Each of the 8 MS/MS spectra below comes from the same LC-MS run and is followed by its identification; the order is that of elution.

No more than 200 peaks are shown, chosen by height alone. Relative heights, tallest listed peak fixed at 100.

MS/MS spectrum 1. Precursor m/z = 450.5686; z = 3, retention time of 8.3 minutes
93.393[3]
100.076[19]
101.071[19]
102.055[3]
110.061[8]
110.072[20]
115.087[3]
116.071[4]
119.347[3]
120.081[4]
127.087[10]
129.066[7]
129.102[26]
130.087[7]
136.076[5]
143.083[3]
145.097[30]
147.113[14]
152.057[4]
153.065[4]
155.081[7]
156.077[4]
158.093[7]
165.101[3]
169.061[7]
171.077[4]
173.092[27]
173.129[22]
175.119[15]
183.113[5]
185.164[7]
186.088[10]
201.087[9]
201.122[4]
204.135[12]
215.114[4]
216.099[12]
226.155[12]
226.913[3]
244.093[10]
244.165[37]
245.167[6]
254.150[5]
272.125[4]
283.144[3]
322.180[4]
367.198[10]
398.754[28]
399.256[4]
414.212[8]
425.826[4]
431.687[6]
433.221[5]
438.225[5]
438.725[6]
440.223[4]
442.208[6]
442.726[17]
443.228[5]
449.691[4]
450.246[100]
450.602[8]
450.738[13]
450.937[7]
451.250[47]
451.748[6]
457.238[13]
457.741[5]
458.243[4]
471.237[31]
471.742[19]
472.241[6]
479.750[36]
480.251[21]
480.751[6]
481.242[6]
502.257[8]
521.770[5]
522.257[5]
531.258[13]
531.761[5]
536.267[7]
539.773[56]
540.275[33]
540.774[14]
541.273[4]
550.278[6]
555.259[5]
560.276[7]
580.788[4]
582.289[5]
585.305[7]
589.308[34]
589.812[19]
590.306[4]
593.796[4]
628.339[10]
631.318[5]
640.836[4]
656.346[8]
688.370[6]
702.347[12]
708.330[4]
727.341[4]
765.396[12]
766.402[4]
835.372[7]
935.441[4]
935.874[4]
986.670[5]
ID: ATVGQQHQQQPK
Posterior probability: 0.99
Alternative assignments: none in contention
Monoisotopic mass: 1348.6848 Da
Fragment annotation: Imm-Q 101.07 | Imm-H 110.07 | y1-H2O 129.10 | y1-NH3 130.09 | a2 145.10 | y1 147.11 | b2-H2O 155.08 | b2 173.09 | y2-H2O 226.16 | y2 244.17 | y2 13C 245.17 | b3-H2O 254.15 | y7-NH3²⁺ 438.73 | b5 457.24 | b5 13C 458.24 | y9-NH3²⁺ 531.26 | y9-NH3²⁺ 13C 531.76 | y9²⁺ 539.77 | y9²⁺ 13C 540.28 | y9²⁺ 13C2 540.77 | y9²⁺ 13C3 541.27 | y10-NH3²⁺ 580.79 | b6 585.31 | y10²⁺ 589.31 | y10²⁺ 13C 589.81 | y5 628.34 | y11-NH3²⁺ 631.32 | y6 765.40 | y6 13C 766.40

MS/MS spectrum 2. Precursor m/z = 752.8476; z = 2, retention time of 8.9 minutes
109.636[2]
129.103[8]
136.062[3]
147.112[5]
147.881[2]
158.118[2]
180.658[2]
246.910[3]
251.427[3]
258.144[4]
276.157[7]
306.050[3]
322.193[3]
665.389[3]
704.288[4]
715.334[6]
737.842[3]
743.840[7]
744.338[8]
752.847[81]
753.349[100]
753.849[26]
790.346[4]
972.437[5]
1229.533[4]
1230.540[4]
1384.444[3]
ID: SPTTRGDAGEQEEK
Posterior probability: 0.90
Alternative assignments: none in contention
Monoisotopic mass: 1503.6801 Da
Fragment annotation: y1-H2O 129.10 | y1 147.11 | a3 258.14 | y2 276.16 | b7 715.33 | precursor-H2O²⁺ 743.84 | precursor-NH3²⁺ 744.34 | precursor²⁺ 752.85 | precursor²⁺ 13C 753.35 | precursor²⁺ 13C2 753.85 | y7 790.35 | b10 972.44 | b12 1229.53 | b12 13C 1230.54

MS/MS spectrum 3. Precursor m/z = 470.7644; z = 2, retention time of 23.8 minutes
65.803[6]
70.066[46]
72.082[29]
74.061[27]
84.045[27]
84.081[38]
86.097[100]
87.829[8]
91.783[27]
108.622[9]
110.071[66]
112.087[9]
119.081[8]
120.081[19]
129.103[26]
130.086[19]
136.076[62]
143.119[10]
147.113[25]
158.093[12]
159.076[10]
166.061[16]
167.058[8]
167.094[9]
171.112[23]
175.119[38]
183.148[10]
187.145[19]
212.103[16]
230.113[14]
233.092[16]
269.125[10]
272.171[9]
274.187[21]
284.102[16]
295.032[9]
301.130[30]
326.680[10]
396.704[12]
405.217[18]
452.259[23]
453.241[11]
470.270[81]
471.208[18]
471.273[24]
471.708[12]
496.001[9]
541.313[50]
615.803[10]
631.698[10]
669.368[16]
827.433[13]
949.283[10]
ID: LGTQAPTPR
Posterior probability: 0.98
Alternative assignments: none in contention
Monoisotopic mass: 939.5138 Da
Fragment annotation: Imm-P 70.07 | Imm-T 74.06 | Imm-Q-NH3 84.05 | Imm-L/I 86.10 | Imm-R-NH3 112.09 | a2 143.12 | y1-NH3 158.09 | b2 171.11 | y1 175.12 | y2 272.17 | y6-NH3²⁺ 326.68 | y8-H2O²⁺ 405.22 | y4-H2O 452.26 | b5-H2O 453.24 | y5 541.31 | b7 669.37 | y8 827.43

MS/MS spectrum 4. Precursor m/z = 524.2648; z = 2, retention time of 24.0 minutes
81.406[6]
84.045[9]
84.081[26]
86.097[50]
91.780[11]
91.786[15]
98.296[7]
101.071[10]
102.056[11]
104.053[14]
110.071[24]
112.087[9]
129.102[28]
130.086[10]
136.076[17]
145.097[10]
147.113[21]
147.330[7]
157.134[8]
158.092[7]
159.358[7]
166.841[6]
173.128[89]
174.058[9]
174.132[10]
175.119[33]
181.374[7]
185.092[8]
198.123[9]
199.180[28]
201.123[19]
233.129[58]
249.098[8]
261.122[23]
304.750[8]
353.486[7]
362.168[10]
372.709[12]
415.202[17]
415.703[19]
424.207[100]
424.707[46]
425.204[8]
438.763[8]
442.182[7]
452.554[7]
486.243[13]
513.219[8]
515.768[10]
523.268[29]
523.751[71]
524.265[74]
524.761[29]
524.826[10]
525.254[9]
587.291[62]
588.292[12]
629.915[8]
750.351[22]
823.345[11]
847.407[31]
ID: SIPYTSSHR
Posterior probability: 0.99
Alternative assignments: none in contention
Monoisotopic mass: 1046.5145 Da
Fragment annotation: Imm-L/I 86.10 | Imm-H 110.07 | Imm-R-NH3 112.09 | Imm-Y 136.08 | y1-NH3 158.09 | a2 173.13 | a2 13C 174.13 | y1 175.12 | b2 201.12 | int PY-CO 233.13 | int PY 261.12 | int PYT 362.17 | y7-H2O²⁺ 415.20 | y7²⁺ 424.21 | y7²⁺ 13C 424.71 | y4 486.24 | precursor²⁺ 524.27 | y5 587.29 | y5 13C 588.29 | y6 750.35 | y7 847.41

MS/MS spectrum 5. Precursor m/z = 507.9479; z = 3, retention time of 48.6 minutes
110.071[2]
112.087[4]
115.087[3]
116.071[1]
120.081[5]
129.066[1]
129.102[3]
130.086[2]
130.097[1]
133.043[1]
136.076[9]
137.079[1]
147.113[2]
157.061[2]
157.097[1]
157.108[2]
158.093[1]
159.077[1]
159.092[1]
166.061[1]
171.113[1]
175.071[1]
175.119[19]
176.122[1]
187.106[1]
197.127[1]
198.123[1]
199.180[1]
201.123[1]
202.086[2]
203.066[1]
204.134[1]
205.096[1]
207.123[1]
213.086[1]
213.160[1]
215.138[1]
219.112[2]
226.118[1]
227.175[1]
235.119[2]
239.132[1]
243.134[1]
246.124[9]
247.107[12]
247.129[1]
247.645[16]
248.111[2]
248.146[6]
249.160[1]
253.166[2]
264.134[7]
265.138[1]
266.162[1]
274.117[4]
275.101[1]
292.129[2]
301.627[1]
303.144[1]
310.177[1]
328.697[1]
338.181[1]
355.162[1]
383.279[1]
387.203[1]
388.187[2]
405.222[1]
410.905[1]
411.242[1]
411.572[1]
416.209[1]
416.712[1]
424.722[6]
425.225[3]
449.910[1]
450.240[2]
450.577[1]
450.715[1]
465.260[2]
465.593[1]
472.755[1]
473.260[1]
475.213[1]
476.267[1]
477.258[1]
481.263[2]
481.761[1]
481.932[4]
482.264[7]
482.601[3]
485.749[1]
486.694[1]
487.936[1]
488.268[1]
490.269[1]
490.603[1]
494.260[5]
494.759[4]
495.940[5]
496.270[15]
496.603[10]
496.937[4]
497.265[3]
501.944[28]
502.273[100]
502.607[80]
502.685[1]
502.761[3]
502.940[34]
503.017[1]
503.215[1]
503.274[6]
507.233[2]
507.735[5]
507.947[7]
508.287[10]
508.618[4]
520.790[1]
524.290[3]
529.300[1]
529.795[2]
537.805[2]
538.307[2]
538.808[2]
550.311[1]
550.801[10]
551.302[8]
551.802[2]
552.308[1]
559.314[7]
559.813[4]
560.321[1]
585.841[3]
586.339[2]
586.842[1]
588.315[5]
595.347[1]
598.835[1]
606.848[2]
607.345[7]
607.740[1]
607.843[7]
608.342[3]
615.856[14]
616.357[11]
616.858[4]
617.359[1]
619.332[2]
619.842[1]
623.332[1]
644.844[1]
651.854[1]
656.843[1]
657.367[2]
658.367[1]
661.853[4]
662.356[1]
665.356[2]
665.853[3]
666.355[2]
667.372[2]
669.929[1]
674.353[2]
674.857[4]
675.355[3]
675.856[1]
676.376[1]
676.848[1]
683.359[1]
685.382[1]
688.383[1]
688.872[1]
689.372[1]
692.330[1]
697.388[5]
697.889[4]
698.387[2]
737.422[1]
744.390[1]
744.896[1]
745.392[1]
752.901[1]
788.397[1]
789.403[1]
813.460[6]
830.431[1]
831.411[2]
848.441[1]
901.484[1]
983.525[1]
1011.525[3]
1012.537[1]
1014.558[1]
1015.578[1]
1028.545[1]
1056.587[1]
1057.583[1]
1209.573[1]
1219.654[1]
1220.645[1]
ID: QYLLRPQEYRR
Posterior probability: 0.99
Alternative assignments: none in contention
Monoisotopic mass: 1520.8212 Da
Fragment annotation: Imm-R-NH3 112.09 | Imm-Y 136.08 | Imm-Y 13C 137.08 | y1-H2O 157.11 | y1-NH3 158.09 | y1 175.12 | y1 13C 176.12 | int PQ-CO 198.12 | int LL-CO 199.18 | int PQ 226.12 | int LL 227.18 | y3-NH3²⁺ 239.13 | y3²⁺ 247.65 | y3²⁺ 13C 248.15 | a2 264.13 | a2 13C 265.14 | b2-H2O 274.12 | b2-NH3 275.10 | b2 292.13 | b5-H2O²⁺ 328.70 | int PQE 355.16 | int LLR 383.28 | b3-H2O 387.20 | b3-NH3 388.19 | y9³⁺ 410.91 | y9³⁺ 13C 411.24 | y6-NH3²⁺ 416.21 | y6-NH3²⁺ 13C 416.71 | y6²⁺ 424.72 | y6²⁺ 13C 425.23 | y10³⁺ 465.26 | y10³⁺ 13C 465.59 | y3-NH3 477.26 | y7-NH3²⁺ 494.26 | y7-NH3²⁺ 13C 494.76 | precursor-H2O³⁺ 501.94 | precursor-NH3³⁺ 502.27 | precursor-NH3³⁺ 13C 502.61 | precursor-NH3³⁺ 13C2 502.94 | precursor-NH3³⁺ 13C3 503.27 | precursor³⁺ 507.95 | y8-H2O²⁺ 550.31 | y8-NH3²⁺ 550.80 | y8-NH3²⁺ 13C 551.30 | y8-NH3²⁺ 13C2 551.80 | y8-NH3²⁺ 13C3 552.31 | y8²⁺ 559.31 | y8²⁺ 13C 559.81 | y9-H2O²⁺ 606.85 | y9-NH3²⁺ 607.35 | y9-NH3²⁺ 13C 607.84 | y9-NH3²⁺ 13C2 608.34 | y9²⁺ 615.86 | y9²⁺ 13C 616.36 | y9²⁺ 13C2 616.86 | y9²⁺ 13C3 617.36 | b5-NH3 657.37 | b5-NH3 13C 658.37 | b10-H2O²⁺ 665.36 | b10-NH3²⁺ 665.85 | b10-NH3²⁺ 13C 666.36 | y10-H2O²⁺ 688.38 | y10-NH3²⁺ 688.87 | y10-NH3²⁺ 13C 689.37 | y10²⁺ 697.39 | y10²⁺ 13C 697.89 | y10²⁺ 13C2 698.39 | y6-H2O 830.43 | y6-NH3 831.41 | y6 848.44 | b8-NH3 1011.53 | b8-NH3 13C 1012.54 | b8 1028.55

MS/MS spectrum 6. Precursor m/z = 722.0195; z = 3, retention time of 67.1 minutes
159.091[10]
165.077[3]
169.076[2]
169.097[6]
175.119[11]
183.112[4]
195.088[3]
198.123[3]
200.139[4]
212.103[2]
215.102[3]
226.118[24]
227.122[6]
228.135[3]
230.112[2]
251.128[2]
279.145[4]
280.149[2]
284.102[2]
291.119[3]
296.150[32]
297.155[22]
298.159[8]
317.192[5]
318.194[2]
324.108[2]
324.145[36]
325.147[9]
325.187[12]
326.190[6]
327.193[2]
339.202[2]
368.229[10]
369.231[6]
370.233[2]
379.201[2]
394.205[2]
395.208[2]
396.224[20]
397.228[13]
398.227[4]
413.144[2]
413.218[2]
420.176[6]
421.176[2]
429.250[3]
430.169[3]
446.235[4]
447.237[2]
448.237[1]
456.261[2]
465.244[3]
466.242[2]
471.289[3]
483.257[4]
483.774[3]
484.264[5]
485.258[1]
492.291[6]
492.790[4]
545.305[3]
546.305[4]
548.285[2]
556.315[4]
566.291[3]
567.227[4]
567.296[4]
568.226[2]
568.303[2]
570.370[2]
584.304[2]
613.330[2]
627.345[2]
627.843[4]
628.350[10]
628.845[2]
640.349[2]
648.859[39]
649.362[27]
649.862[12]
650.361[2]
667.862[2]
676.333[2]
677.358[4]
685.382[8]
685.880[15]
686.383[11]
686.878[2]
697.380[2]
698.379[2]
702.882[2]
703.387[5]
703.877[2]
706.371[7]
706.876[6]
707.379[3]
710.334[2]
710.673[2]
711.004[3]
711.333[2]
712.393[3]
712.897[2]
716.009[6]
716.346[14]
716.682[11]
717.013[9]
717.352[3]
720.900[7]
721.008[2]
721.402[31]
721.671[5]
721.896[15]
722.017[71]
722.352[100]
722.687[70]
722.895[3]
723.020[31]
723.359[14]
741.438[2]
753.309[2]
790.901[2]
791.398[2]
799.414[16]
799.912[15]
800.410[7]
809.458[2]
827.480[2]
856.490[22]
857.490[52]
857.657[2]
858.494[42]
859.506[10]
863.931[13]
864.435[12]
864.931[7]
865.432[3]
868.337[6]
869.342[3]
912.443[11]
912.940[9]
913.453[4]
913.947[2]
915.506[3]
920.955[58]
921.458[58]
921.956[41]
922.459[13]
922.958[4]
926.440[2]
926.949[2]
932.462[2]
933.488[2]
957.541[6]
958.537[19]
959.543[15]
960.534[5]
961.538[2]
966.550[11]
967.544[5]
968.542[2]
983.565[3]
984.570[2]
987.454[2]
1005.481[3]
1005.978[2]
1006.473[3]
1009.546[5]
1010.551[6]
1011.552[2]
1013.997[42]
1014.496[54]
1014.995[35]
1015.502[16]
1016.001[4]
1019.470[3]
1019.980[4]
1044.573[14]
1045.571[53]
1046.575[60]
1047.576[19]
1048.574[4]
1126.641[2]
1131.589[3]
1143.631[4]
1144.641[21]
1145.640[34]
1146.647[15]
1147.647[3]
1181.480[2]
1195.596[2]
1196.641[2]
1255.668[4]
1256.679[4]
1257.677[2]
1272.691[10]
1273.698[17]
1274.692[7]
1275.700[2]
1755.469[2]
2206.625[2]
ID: HWNEWDANQPQLQSVRR
Posterior probability: 0.99
Alternative assignments: none in contention
Monoisotopic mass: 2163.0358 Da
Fragment annotation: Imm-W 159.09 | y1 175.12 | a2 296.15 | b2 324.15 | b2 13C 325.15 | int PQL 339.20 | b3-H2O 420.18 | b3-H2O 13C 421.18 | int WNE 430.17 | y8-NH3²⁺ 483.77 | y8²⁺ 492.29 | y8²⁺ 13C 492.79 | y9²⁺ 556.32 | b4 567.23 | b4 13C 568.23 | y5-NH3 628.35 | y11-NH3²⁺ 640.35 | y11²⁺ 648.86 | y11²⁺ 13C 649.36 | y11²⁺ 13C2 649.86 | y11²⁺ 13C3 650.36 | y16³⁺ 676.33 | y12²⁺ 706.37 | y12²⁺ 13C 706.88 | y12²⁺ 13C2 707.38 | precursor-H2O³⁺ 716.01 | precursor-NH3³⁺ 716.35 | precursor-NH3³⁺ 13C 716.68 | precursor-NH3³⁺ 13C2 717.01 | precursor-NH3³⁺ 13C3 717.35 | precursor³⁺ 722.02 | precursor³⁺ 13C 722.35 | precursor³⁺ 13C2 722.69 | precursor³⁺ 13C3 723.02 | y6-NH3 741.44 | b5 753.31 | y13-NH3²⁺ 790.90 | y13-NH3²⁺ 13C 791.40 | y13²⁺ 799.41 | y13²⁺ 13C 799.91 | y13²⁺ 13C2 800.41 | y14²⁺ 863.93 | y14²⁺ 13C 864.44 | y14²⁺ 13C2 864.93 | y14²⁺ 13C3 865.43 | b6 868.34 | b6 13C 869.34 | y15-NH3²⁺ 912.44 | y15-NH3²⁺ 13C 912.94 | y15²⁺ 920.96 | y15²⁺ 13C 921.46 | y15²⁺ 13C2 921.96 | y15²⁺ 13C3 922.46 | y8-NH3 966.55 | y8 983.57 | y8 13C 984.57 | y16-NH3²⁺ 1005.48 | y16-NH3²⁺ 13C 1005.98 | y16-NH3²⁺ 13C2 1006.47 | y16²⁺ 1014.00 | y16²⁺ 13C 1014.50 | y16²⁺ 13C2 1015.00 | y16²⁺ 13C3 1015.50 | b9 1181.48

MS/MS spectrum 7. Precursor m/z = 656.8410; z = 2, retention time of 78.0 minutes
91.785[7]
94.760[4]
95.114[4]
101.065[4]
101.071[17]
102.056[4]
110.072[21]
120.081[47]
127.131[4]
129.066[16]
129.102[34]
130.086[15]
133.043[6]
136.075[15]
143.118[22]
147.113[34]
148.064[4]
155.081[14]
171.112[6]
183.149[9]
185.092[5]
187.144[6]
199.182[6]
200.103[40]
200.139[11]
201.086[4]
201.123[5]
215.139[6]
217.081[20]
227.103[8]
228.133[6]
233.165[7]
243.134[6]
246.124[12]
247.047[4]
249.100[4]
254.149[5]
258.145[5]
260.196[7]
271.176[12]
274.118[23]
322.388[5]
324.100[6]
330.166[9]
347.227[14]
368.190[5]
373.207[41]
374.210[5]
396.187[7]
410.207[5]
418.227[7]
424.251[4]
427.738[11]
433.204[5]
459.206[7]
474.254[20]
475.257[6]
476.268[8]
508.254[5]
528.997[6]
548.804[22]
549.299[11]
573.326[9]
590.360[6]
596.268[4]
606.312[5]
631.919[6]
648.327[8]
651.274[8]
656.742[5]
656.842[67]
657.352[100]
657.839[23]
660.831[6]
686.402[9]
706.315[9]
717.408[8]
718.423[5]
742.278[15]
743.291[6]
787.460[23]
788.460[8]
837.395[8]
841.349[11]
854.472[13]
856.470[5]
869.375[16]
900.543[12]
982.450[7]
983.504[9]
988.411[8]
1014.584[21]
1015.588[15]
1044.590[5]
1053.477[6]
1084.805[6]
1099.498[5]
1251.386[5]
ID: TDLEHQIESLK
Posterior probability: 0.99
Alternative assignments: none in contention
Monoisotopic mass: 1311.6670 Da
Fragment annotation: Imm-Q 101.07 | Imm-E 102.06 | Imm-H 110.07 | y1-H2O 129.10 | y1-NH3 130.09 | y1 147.11 | b2 217.08 | y2 260.20 | b3 330.17 | y3 347.23 | b7-H2O²⁺ 410.21 | y7²⁺ 427.74 | b4 459.21 | y4 476.27 | y9²⁺ 548.80 | b5 596.27 | y10²⁺ 606.31 | precursor-NH3²⁺ 648.33 | precursor²⁺ 656.84 | b6-H2O 706.32 | y6 717.41 | b7 837.40 | y7 854.47 | y8 983.50 | b9 1053.48
Probable co-eluting peptide: GAAVNLTLVTPEK, charge 2, m/z 656.88; its peaks: b2 129.07 | b3 200.10 | y3 373.21 | y4 474.25 | y5 573.33 | y6 686.40 | y9 1014.58

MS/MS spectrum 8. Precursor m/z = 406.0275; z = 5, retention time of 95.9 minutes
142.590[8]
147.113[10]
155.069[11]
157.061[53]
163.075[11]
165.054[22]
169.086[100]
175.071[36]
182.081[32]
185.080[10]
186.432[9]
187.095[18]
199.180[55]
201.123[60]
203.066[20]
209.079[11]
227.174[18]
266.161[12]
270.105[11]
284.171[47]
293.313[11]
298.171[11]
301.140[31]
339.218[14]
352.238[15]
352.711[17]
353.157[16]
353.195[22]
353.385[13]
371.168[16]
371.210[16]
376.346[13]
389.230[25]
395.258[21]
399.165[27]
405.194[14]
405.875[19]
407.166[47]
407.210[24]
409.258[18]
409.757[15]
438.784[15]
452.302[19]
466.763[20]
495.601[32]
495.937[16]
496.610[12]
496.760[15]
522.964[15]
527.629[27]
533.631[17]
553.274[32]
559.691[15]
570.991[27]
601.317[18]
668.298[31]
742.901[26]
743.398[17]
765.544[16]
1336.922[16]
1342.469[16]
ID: SDILLSLRPLHIDGPDHK
Posterior probability: 0.90
Alternative assignments: none in contention
Monoisotopic mass: 2025.1007 Da
Fragment annotation: y2²⁺ 142.59 | y1 147.11 | a2 175.07 | b2 203.07 | y2-H2O 266.16 | y2 284.17 | int GPDH 407.17 | y13³⁺ 495.60 | y13³⁺ 13C 495.94 | y5 553.27 | y15³⁺ 570.99 | y6 668.30 | y13²⁺ 742.90 | y13²⁺ 13C 743.40

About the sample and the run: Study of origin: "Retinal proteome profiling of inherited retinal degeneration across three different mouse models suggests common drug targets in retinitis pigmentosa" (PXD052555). This one is from Mus musculus. Frozen retinas ground in liquid nitrogen, lysed in SDC buffer, reduced with TCEP, alkylated with chloroacetamide, digested with Lys-C and trypsin, desalted on C18; label-free DDA LC-MS/MS on Q Exactive, MaxQuant/MaxLFQ quantification. Recorded for this sample: material: retina; genotype: Pde6b rd10 homozygous; health: retinitis pigmentosa model; time: postnatal day 38; setting: dark rearing to postnatal day 28, then cyclic light rearing for 9 days; sex: female. The protease used was trypsin. Run on Q Exactive, fragmented with HCD.